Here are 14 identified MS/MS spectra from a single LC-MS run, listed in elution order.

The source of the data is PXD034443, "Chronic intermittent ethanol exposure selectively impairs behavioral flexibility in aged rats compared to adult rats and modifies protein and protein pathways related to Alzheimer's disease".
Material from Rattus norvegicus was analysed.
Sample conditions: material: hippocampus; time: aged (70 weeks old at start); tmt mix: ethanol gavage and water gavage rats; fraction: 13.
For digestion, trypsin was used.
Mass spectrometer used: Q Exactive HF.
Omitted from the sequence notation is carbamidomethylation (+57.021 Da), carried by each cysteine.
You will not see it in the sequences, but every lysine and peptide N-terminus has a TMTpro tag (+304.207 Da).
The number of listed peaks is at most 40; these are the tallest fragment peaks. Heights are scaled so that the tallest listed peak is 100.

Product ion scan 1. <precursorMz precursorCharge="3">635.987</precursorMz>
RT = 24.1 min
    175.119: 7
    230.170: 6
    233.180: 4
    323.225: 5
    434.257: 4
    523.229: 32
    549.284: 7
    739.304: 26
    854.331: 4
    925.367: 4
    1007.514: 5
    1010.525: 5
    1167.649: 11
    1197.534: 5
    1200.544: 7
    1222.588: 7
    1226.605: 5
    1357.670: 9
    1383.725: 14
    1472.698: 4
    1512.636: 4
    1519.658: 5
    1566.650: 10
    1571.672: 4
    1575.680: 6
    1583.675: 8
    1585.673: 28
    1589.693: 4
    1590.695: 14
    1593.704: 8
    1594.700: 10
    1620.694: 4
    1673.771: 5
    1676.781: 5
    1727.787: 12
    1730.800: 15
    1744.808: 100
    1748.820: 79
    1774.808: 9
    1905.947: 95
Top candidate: EDKADTDTSCR (prob. 99%)
Share of listed intensity explained: 36%
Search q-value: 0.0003
Protein: IQ motif and SEC7 domain-containing protein 1 (Iqsec1, A0A0G2JUG7)
Order not fixed by the main ion series: T6-D7, T8-C10
Identified fragments:
mz,ion
175.119,y1
434.257,b1
523.229,y4
549.284,b2
739.304,y6
854.331,y7
925.367,y8
1167.649,b5
1357.670,y9
1383.725,b7
1472.698,y10
1905.947,precursor

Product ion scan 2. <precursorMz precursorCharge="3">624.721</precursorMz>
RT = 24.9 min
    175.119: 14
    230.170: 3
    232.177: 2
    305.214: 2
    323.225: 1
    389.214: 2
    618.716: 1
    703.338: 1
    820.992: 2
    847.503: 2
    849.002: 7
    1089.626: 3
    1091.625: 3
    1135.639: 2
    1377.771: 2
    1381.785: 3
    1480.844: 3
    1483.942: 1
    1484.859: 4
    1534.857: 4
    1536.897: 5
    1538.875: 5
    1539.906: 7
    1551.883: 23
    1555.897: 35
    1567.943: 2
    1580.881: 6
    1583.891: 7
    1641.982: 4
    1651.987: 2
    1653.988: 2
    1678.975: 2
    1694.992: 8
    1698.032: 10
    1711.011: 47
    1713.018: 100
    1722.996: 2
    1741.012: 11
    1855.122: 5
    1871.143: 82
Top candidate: KKANEVDR (prob. 90%)
Share of listed intensity explained: 8%
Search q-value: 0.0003
Order not fixed by the main ion series: A3-E5, V6-D7
Identified fragments:
mz,ion
175.119,y1
305.214,intact tag
389.214,y3
618.716,precursor-H2O 3+
703.338,y6
1135.639,y7
1483.942,b5
1698.032,b7

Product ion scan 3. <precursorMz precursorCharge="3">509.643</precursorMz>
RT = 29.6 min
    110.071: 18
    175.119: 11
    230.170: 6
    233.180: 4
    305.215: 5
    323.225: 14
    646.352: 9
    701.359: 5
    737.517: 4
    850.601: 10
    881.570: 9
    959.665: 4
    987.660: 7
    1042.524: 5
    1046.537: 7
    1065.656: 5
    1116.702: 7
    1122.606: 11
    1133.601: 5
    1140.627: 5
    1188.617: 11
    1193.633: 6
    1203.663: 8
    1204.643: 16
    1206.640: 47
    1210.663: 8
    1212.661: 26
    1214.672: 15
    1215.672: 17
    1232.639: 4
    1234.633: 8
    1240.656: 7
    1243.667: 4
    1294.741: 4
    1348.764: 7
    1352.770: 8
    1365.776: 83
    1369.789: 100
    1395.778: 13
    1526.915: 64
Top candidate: SGKPSLSSR (prob. 90%)
Share of listed intensity explained: 17%
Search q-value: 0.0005
Protein: Schwannomin interacting protein 1 (Schip1, F1M6Q1)
Order not fixed by the main ion series: S1-K3, P4-S5, L6-S8
Identified fragments:
mz,ion
175.119,y1
305.215,intact tag
646.352,y6
881.570,b3
1065.656,b5
1526.915,precursor

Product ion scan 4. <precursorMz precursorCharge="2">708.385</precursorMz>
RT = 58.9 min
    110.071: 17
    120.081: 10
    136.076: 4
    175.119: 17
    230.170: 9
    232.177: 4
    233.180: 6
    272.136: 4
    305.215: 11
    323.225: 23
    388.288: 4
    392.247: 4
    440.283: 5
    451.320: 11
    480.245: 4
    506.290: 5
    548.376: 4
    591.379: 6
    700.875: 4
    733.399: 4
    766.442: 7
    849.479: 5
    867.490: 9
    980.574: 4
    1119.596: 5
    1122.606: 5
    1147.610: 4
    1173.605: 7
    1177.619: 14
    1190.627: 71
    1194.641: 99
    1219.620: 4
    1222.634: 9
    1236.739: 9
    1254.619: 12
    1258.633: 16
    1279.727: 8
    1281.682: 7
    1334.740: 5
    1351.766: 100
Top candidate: SNIFTLM[Oxidation]NR (prob. 90%)
Share of listed intensity explained: 15%
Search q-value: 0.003
Protein: ArfGAP with GTPase domain, ankyrin repeat and PH domain 3 (Agap3, A0ABK0LL23)
Order not fixed by the main ion series: I3-F4, M7-N8
Identified fragments:
mz,ion
120.081,Imm-F
175.119,y1
272.136,y2-NH3
305.215,intact tag
392.247,b1
506.290,b2
591.379,a3
733.399,y6-CH4SO
766.442,b4
849.479,b5-H2O
867.490,b5
980.574,b6

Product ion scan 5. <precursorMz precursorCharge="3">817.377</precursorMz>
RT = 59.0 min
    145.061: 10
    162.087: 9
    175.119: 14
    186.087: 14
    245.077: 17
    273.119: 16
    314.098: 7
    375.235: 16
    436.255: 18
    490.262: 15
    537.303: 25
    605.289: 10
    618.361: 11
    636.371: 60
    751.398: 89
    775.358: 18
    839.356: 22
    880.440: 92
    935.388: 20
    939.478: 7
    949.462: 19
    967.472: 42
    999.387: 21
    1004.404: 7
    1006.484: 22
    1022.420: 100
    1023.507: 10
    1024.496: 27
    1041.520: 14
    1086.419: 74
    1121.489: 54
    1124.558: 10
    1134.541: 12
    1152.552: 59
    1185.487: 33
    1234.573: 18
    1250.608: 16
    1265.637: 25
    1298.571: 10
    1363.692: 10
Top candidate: MTVDESGQLVSCSM[Oxidation]DDTVR (prob. 99%)
Share of listed intensity explained: 93%
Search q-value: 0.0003
Protein: WD repeat-containing protein 1 (Wdr1, Q5RKI0)
Order not fixed by the main ion series: S13-M14, T17-V18
Identified fragments:
mz,ion
145.061,int SG
175.119,y1
186.087,int GQ
245.077,int DE
273.119,int SGQ
375.235,y3
436.255,b1
490.262,y4
537.303,b2
605.289,y5
618.361,b3-H2O
636.371,b3
751.398,b4
775.358,y7-CH4SO
839.356,y7
880.440,b5
935.388,y8-CH4SO
939.478,a6
949.462,b6-H2O
967.472,b6
999.387,y8
1006.484,b7-H2O
1022.420,y9-CH4SO
1024.496,b7
1086.419,y9
1121.489,y10-CH4SO
1124.558,a8
1134.541,b8-H2O
1152.552,b8
1185.487,y10
1234.573,y11-CH4SO
1265.637,b9
1298.571,y11

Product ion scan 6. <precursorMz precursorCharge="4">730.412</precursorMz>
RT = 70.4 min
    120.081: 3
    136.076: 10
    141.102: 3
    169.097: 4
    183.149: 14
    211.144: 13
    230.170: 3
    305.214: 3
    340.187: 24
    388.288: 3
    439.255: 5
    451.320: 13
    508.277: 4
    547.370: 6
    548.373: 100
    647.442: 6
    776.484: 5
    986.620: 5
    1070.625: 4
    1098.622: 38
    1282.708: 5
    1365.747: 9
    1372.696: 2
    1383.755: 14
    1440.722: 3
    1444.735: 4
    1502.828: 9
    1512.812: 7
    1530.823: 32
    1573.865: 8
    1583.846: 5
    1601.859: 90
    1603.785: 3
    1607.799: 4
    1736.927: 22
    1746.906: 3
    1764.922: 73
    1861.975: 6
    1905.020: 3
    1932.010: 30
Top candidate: SNCKPSTFAYPAPLEVPK (prob. 99%)
Share of listed intensity explained: 90%
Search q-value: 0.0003
Protein: 26S proteasome non-ATPase regulatory subunit 1 (Psmd1, O88761)
Order not fixed by the main ion series: S1-K4, P5-S6, P13-L14
Identified fragments:
mz,ion
120.081,Imm-F
136.076,Imm-Y
141.102,int PA-CO
169.097,int PA
183.149,int PL-CO
211.144,int PL
305.214,intact tag
340.187,int PLE
439.255,int PLEV
451.320,y1
508.277,int PAPLE
548.373,y2
647.442,y3
776.484,y4
986.620,y6
1070.625,a4
1098.622,b4
1282.708,b6
1365.747,b7-H2O
1383.755,b7
1502.828,a8
1512.812,b8-H2O
1530.823,b8
1573.865,a9
1583.846,b9-H2O
1601.859,b9
1736.927,a10
1746.906,b10-H2O
1764.922,b10
1861.975,b11

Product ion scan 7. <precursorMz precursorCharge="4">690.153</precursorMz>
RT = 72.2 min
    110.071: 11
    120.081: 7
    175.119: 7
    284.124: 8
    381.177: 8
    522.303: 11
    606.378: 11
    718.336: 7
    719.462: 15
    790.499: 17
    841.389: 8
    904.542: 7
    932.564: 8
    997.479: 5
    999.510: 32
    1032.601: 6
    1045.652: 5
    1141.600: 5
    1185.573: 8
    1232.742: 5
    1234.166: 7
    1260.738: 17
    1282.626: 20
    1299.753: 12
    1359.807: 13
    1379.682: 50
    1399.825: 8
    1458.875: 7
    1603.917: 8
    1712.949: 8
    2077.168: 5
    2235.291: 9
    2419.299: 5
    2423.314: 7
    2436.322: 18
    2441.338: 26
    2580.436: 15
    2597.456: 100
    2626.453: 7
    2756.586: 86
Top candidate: RQPVFISQVVTEKDFLSR (prob. 90%)
Share of listed intensity explained: 14%
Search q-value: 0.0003
Protein: Protein transport protein Sec31A (Sec31a, Q9Z2Q1)
Order not fixed by the main ion series: R1-F5, S7-Q8, T11-D14, F15-S17
Identified fragments:
mz,ion
120.081,Imm-F
175.119,y1
522.303,y4
932.564,b5
1045.652,b6
1232.742,a8
1260.738,b8
1359.807,b9
1458.875,b10
1712.949,y12

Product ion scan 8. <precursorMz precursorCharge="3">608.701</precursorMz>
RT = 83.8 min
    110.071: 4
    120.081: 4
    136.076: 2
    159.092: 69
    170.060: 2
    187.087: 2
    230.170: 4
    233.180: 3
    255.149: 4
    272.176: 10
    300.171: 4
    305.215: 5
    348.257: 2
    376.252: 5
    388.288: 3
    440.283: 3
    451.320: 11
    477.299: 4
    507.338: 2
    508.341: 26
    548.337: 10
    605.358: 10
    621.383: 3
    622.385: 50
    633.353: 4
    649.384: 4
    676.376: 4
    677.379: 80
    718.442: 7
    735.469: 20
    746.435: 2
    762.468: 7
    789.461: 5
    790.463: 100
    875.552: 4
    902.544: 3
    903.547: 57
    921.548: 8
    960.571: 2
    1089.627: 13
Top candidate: ATAELIWLNGK (prob. 99%)
Share of listed intensity explained: 90%
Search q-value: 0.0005
Protein: Microtubule-actin cross-linking factor 1 (Macf1, D3ZHV2)
Order not fixed by the main ion series: none
Identified fragments:
mz,ion
159.092,Imm-W
272.176,int IW-CO
300.171,int IW
305.215,intact tag
348.257,a1
376.252,b1
451.320,y1
477.299,b2
508.341,y2
548.337,b3
605.358,y3-NH3
622.385,y3
649.384,a4
677.379,b4
718.442,y4-NH3
735.469,y4
762.468,a5
790.463,b5
875.552,a6
903.547,b6
921.548,y5
1089.627,b7

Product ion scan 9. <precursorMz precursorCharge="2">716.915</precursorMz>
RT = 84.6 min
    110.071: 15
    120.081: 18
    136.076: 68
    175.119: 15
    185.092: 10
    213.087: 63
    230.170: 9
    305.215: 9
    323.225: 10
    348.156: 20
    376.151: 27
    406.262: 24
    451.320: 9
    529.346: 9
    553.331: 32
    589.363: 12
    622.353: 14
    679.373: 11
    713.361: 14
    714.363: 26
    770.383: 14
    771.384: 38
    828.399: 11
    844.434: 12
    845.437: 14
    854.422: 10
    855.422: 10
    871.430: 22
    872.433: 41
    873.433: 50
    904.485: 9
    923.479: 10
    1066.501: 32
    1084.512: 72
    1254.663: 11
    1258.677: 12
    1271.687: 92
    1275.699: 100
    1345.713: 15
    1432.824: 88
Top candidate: GNIWEQILR (prob. 90%)
Share of listed intensity explained: 13%
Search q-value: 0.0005
Protein: Potassium channel subfamily T member 2 (Kcnt2, Q6UVM4)
Order not fixed by the main ion series: G1-I3, W4-E5, Q6-L8
Identified fragments:
mz,ion
175.119,y1
305.215,intact tag
529.346,y4
589.363,b3
904.485,b5
1432.824,precursor

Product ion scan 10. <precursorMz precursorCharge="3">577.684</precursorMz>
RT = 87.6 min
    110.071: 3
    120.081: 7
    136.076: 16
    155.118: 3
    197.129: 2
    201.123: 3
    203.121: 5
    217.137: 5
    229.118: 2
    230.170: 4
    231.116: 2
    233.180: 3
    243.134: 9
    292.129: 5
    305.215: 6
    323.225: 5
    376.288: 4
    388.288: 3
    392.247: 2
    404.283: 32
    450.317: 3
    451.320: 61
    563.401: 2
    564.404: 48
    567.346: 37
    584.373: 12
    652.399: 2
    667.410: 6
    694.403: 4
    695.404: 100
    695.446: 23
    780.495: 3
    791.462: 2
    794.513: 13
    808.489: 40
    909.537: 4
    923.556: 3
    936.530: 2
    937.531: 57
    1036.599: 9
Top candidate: VYQLEVMLK (prob. 99%)
Share of listed intensity explained: 89%
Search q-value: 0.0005
Protein: Signal-induced proliferation-associated 1 like 3 (Sipa1l3, F1LYG2)
Order not fixed by the main ion series: none
Identified fragments:
mz,ion
136.076,Imm-Y
201.123,int EV-CO
203.121,int VM-CO
229.118,int EV
231.116,int VM
243.134,int LE
292.129,int YQ
305.215,intact tag
376.288,a1
404.283,b1
451.320,y1
564.404,y2
567.346,b2
667.410,a3
695.404,b3
695.446,y3
780.495,a4
791.462,b4-NH3
794.513,y4
808.489,b4
909.537,a5
923.556,y5
937.531,b5
1036.599,b6

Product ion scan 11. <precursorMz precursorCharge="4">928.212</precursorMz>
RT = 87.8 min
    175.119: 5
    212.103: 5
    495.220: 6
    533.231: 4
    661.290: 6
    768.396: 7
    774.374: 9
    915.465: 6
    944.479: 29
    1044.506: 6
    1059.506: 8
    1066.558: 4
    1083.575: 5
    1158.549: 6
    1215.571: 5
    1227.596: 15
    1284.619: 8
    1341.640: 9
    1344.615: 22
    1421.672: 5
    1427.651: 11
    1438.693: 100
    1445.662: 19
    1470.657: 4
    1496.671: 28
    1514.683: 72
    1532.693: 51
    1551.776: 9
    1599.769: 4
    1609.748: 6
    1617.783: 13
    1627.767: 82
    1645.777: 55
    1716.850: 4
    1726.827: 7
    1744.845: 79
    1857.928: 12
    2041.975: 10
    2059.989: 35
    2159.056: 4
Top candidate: DNPHFENGETSIVISDVLPGGPADGLLQENDR (prob. 99%)
Share of listed intensity explained: 93%
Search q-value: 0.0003
Order not fixed by the main ion series: D1-H4, S15-D16, P22-A23, G25-L26, E29-D31
Identified fragments:
mz,ion
175.119,y1
212.103,int NP
495.220,int PGGPAD
533.231,y4
661.290,y5
768.396,b4
774.374,y6
915.465,b5
944.479,y8
1044.506,b6
1059.506,y9
1158.549,b7
1215.571,b8
1227.596,y11
1284.619,y12
1341.640,y13
1344.615,b9
1421.672,y14-NH3
1427.651,b10-H2O
1438.693,y14
1445.662,b10
1514.683,b11-H2O
1532.693,b11
1551.776,y15
1617.783,a12
1627.767,b12-H2O
1645.777,b12
1716.850,a13
1726.827,b13-H2O
1744.845,b13
1857.928,b14
2041.975,b16-H2O
2059.989,b16
2159.056,b17

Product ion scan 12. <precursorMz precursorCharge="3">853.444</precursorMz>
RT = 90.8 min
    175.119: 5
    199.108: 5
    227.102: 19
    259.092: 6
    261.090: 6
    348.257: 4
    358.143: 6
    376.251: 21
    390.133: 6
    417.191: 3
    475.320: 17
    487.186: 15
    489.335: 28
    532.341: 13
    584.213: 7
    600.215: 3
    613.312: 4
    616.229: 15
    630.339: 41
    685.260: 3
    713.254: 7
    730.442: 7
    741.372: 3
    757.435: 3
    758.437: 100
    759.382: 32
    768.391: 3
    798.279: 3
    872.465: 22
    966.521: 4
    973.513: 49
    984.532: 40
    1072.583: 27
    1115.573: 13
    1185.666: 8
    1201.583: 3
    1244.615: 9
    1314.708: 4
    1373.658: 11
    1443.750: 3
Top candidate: AVGPEPEMEELVTIEPVCVR (prob. 99%)
Share of listed intensity explained: 90%
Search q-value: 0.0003
Protein: DDHD domain containing 1 (Ddhd1, A0A8I5ZSB2)
Order not fixed by the main ion series: P4-E5, P6-E7, P16-V19
Identified fragments:
mz,ion
175.119,y1
199.108,int PE-CO
227.102,int PE
259.092,int EE
261.090,int EM
348.257,a1
358.143,int PEM
376.251,b1
390.133,int EME
417.191,y3-NH3
475.320,b2
487.186,int EPEM
532.341,b3
613.312,y5-NH3
616.229,int PEMEE
630.339,y5
730.442,a5
741.372,y6-H2O
758.437,b5
759.382,y6
872.465,y7
966.521,b7-H2O
973.513,y8
984.532,b7
1072.583,y9
1115.573,b8
1185.666,y10
1244.615,b9
1314.708,y11
1373.658,b10
1443.750,y12

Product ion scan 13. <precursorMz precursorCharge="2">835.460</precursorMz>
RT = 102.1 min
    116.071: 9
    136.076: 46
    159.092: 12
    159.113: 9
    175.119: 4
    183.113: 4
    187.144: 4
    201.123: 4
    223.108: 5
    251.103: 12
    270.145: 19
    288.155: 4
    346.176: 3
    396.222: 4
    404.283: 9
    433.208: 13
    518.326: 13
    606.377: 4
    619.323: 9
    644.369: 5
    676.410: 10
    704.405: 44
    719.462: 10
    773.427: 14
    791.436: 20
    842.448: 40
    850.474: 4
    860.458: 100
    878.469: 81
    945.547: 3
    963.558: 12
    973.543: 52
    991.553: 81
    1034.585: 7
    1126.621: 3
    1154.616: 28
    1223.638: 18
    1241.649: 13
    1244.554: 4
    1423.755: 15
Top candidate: VGGWSSIYSVTIP (prob. 99%)
Share of listed intensity explained: 84%
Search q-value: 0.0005
Protein: Septin-8 (Septin8, B0BNF1)
Order not fixed by the main ion series: V10-I12
Identified fragments:
mz,ion
116.071,y1
136.076,Imm-Y
159.092,Imm-W
183.113,int SI-H2O
201.123,int SI
223.108,int YS-CO
251.103,int YS
270.145,int SSI-H2O
288.155,int SSI
404.283,b1
518.326,b3
676.410,a4
704.405,b4
773.427,b5-H2O
791.436,b5
850.474,a6
860.458,b6-H2O
878.469,b6
963.558,a7
973.543,b7-H2O
991.553,b7
1126.621,a8
1154.616,b8
1223.638,b9-H2O
1241.649,b9
1423.755,b11-H2O

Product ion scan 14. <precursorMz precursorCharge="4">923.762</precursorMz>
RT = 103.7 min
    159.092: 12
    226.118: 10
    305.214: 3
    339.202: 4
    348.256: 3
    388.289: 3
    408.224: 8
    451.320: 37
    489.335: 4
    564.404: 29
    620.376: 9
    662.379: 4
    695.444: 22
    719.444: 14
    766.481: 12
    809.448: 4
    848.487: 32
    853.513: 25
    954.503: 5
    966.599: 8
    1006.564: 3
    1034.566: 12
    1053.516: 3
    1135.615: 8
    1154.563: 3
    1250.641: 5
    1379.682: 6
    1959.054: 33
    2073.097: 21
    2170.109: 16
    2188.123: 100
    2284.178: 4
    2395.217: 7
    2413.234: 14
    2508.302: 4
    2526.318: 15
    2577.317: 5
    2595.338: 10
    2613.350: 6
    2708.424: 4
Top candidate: ALMVEWTDEFKNDPQLSLISAMIK (prob. 99%)
Share of listed intensity explained: 94%
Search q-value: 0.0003
Protein: RCG55706 (Stam, A0A0G2K9W6)
Order not fixed by the main ion series: A1-L2, F10-K11, P14-Q15
Identified fragments:
mz,ion
159.092,Imm-W
226.118,int PQ
305.214,intact tag
339.202,int PQL
348.256,a1
451.320,y1
489.335,b2
564.404,y2
620.376,b3
662.379,int KND
695.444,y3
719.444,b4
766.481,y4
809.448,int FKND
848.487,b5
853.513,y5
966.599,y6
1034.566,b6
1135.615,b7
1250.641,b8
1379.682,b9
1959.054,b11
2073.097,b12
2170.109,b13-H2O
2188.123,b13
2395.217,b15-H2O
2413.234,b15
2508.302,b16-H2O
2526.318,b16
2595.338,b17-H2O
2613.350,b17
2708.424,b18-H2O